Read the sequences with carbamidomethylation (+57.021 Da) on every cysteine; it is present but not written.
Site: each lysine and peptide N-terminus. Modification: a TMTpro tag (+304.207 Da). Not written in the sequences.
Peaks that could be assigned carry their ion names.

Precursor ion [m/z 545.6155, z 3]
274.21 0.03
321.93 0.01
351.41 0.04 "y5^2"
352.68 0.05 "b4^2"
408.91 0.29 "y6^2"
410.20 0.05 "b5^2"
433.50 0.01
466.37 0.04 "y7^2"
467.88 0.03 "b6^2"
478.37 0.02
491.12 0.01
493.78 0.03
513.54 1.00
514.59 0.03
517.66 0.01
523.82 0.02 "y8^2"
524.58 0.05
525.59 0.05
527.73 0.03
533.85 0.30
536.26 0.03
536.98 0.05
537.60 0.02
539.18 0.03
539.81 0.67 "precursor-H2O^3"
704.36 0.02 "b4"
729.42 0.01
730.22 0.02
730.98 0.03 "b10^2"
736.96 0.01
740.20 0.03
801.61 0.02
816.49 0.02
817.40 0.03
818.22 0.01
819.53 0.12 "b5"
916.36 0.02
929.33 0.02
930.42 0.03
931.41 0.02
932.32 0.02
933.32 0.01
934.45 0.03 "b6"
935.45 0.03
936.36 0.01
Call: RGADDDRPSWR (prob. 98%)
Modified residues: only the fixed ones
Formula: C62[13C]7H108N22[15N]2O22
Theoretical neutral mass: 1633.8246 Da
Precursor mass error: +0.1 ppm
Intensity explained: 41%
Backbone bonds with an ion: 5 of 10
Protein match: Eukaryotic translation initiation factor 3 subunit A (EIF3A, Q14152)
Measured neutral mass: 1633.825 Da

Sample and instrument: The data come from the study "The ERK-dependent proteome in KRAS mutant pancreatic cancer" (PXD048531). Species sampled: Homo sapiens. Urea lysis, reduction/alkylation, LysC/trypsin digestion, TMTpro 16-plex labelling, high-pH RP fractionation (24 proteome fractions; Fe-NTA then TiO2 phosphoenrichment), nanoLC C18 120 min on Orbitrap Fusion Lumos, SPS-MS3 for proteome, HCD MS2 for phosphoproteome. The sample: material: cultured cells; health: pancreatic ductal adenocarcinoma (KRAS mutant); extract: total peptides (global proteome); multiplexed conditions: SCH772984 1 uM vs vehicle (DMSO), 1 h and 24 h; fraction: 8. Protease used: trypsin. Mass spectrometer: Orbitrap Fusion Lumos. Fragmentation method: CID. Fragment m/z values are accurate only to about 0.5.